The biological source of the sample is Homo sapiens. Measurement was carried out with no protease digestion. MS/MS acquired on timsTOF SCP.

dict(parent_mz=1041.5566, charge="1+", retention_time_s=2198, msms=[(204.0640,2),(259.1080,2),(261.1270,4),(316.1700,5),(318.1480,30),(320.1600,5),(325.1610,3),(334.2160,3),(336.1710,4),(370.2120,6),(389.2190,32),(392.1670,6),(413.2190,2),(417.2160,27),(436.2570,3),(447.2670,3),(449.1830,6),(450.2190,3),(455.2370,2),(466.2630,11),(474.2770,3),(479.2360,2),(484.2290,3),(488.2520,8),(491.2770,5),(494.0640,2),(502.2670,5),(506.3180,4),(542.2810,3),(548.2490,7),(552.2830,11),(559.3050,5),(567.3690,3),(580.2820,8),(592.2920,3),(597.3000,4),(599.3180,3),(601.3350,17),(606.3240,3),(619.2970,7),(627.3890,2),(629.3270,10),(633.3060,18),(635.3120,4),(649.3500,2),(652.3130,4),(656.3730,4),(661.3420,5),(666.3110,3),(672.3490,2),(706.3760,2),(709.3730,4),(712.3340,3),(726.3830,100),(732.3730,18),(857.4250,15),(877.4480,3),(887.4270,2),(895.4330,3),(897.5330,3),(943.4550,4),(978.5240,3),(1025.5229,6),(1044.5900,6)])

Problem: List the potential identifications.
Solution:
  AIMPYGVYK, firm, 99%

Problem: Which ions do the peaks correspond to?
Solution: y4 = 466.26, y5 = 629.33, y6 = 726.38, y7 = 857.43, b3 = 316.17, b4 = 413.22, b6 = 633.31, b7 = 732.37, b8 = 895.43, internal PYG = 318.15, internal YGV = 320.16, internal MPY = 392.17, internal PYGV = 417.22, internal MPYG = 449.18, internal PYGVY = 580.28

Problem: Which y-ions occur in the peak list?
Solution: y4, y5, y6 and y7.

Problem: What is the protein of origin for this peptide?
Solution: Arginyl-tRNA--protein transferase 1 (ATE1, O95260), residues 478 to 486.

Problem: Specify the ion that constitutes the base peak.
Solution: You are looking at y6 at m/z 726.3830, which corresponds to the last 6 residues (PYGVYK), charge 1+.

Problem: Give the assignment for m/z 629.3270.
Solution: m/z 629.3270 represents y5, namely the last 5 residues (YGVYK), charge 1+.